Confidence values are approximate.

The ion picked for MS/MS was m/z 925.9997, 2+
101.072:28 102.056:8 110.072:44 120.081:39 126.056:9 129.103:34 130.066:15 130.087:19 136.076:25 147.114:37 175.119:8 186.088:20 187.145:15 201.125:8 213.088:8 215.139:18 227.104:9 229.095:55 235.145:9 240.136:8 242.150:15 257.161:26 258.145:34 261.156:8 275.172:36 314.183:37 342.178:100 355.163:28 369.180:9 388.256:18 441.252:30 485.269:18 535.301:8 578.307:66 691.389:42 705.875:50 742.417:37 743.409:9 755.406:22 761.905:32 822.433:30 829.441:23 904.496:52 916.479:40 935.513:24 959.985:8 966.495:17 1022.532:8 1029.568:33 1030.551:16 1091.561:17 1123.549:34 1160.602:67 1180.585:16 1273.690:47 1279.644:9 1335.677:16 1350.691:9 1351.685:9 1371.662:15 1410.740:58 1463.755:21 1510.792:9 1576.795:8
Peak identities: b3 at 342.178, y10 at 1160.602, b5 at 578.307, y12 at 1410.740, b2 at 229.095, y12²⁺ at 705.875, y11 at 1273.690, imm H at 110.072, b6 at 691.389, y8 at 916.479, a3 at 314.183, y6 at 742.417, y1 at 147.114, y2 at 275.172, y1-H2O at 129.103, y2-NH3 at 258.145, y9 at 1029.568, b4 at 441.252, b7 at 822.433, internal PEQ at 355.163, imm Q at 101.072, y2-H2O at 257.161, b8 at 935.513, y7 at 829.441, y13²⁺ at 755.406, b13 at 1463.755, y1-NH3 at 130.087, y3 at 388.256, b10-H2O at 1091.561, b12 at 1335.677, internal QI at 242.150, internal PE at 227.104, b9 at 1022.532, internal LS at 201.125, b14 at 1576.795, imm E at 102.056
Putative peptide: [Carbamyl]-ANIVHLMLSSPEQIQK
Confidence: near certain, 99%
Modified residues: carbamylation on the N-terminus | Monoisotopic mass: 1849.9720 Da | Precursor mass error: +6.9 ppm | Matched intensity: 72% | Backbone bonds with an ion: 13 of 15 | Protein match: Exportin-2 (CSE1L, P55060) | Location: 94-109 | Protein's organism: Homo sapiens | Measured neutral mass: 1849.985 Da

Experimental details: This sample is of Homo sapiens origin. The peptides result from digestion with trypsin. Fragmentation was done with HCD.